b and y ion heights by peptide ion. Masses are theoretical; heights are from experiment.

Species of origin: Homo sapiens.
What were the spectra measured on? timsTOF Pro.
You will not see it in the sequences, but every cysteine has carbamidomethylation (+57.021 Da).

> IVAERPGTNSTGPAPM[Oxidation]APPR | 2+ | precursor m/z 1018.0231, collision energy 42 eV
{369.224, 100%} (y(3))
{440.262, 52%} (y(4))
{569.341, 20%} (b(5))
{909.461, 62%} (y(9))
{1183.607, 100%} (b(12))

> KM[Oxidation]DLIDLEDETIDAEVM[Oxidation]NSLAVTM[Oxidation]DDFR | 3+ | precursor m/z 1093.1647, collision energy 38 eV
{322.187, 71%} (y(2))
{437.214, 64%} (y(3))
{487.747, 48%} (b(8) 2+)
{504.249, 53%} (b(4))
{552.241, 58%} (y(4))
{609.782, 56%} (b(10) 2+)
{617.333, 39%} (b(5))
{642.798, 59%} (y(11) 2+)
{699.277, 82%} (y(5))
{716.316, 71%} (y(12) 2+)
{716.847, 44%} (b(12) 2+)
{732.360, 34%} (b(6))
{765.850, 51%} (y(13) 2+)
{774.361, 52%} (b(13) 2+)
{800.324, 83%} (y(6))
{845.444, 39%} (b(7))
{865.890, 60%} (y(15) 2+)
{874.401, 36%} (b(15) 2+)
{899.393, 63%} (y(7))
{923.403, 41%} (y(16) 2+)
{923.935, 55%} (b(16) 2+)
{970.430, 51%} (y(8))
{974.486, 32%} (b(8))
{979.945, 41%} (y(17) 2+)
{997.453, 50%} (b(17) 2+)
{1030.469, 54%} (y(18) 2+)
{1054.474, 21%} (b(18) 2+)
{1083.514, 53%} (y(9))
{1089.513, 81%} (b(9))
{1094.990, 47%} (y(19) 2+)
{1097.990, 40%} (b(19) 2+)
{1152.504, 32%} (y(20) 2+)
{1154.532, 42%} (b(20) 2+)
{1170.546, 40%} (y(10))
{1190.051, 72%} (b(21) 2+)
{1217.025, 11%} (y(21) 2+)
{1218.556, 9%} (b(10))
{1239.585, 100%} (b(22) 2+)
{1273.567, 41%} (y(22) 2+)
{1284.589, 54%} (y(11))
{1290.109, 47%} (b(23) 2+)
{1363.626, 63%} (b(24) 2+)
{1421.140, 80%} (b(25) 2+)
{1431.624, 17%} (y(12))
{1432.688, 11%} (b(12))
{1478.653, 44%} (b(26) 2+)
{1530.693, 40%} (y(13))
{1547.714, 9%} (b(13))

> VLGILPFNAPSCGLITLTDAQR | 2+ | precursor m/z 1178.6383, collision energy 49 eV
{213.160, 86%} (b(2))
{270.181, 55%} (b(3))
{374.215, 69%} (y(3))
{383.265, 72%} (b(4))
{489.242, 57%} (y(4))
{496.349, 100%} (b(5))
{590.289, 80%} (y(5))
{703.373, 58%} (y(6))
{740.471, 47%} (b(7))
{804.421, 68%} (y(7))
{854.513, 34%} (b(8))
{917.505, 65%} (y(8))
{925.551, 70%} (b(9))
{1030.589, 86%} (y(9))
{1087.611, 61%} (y(10))
{1247.641, 39%} (y(11))
{1431.726, 47%} (y(13))
{1439.771, 14%} (b(14))

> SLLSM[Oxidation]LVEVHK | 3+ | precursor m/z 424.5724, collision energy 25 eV
{284.172, 100%} (y(2))
{362.721, 38%} (y(6) 2+)
{383.240, 17%} (y(3))
{436.239, 58%} (y(7) 2+)
{479.755, 29%} (y(8) 2+)
{512.283, 67%} (y(4))
{611.351, 55%} (y(5))
{724.435, 32%} (y(6))
{871.471, 46%} (y(7))
{958.503, 42%} (y(8))

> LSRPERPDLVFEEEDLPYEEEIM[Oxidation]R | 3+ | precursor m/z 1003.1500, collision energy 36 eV
{357.224, 60%} (b(3))
{435.238, 23%} (y(3))
{476.254, 60%} (b(8) 2+)
{532.796, 100%} (b(9) 2+)
{598.287, 26%} (y(9) 2+)
{784.907, 47%} (b(13) 2+)
{849.428, 53%} (b(14) 2+)
{906.942, 85%} (b(15) 2+)
{951.501, 58%} (b(8))
{1012.010, 46%} (b(17) 2+)
{1158.063, 55%} (b(19) 2+)
{1213.065, 21%} (y(19) 2+)
{1222.584, 41%} (b(20) 2+)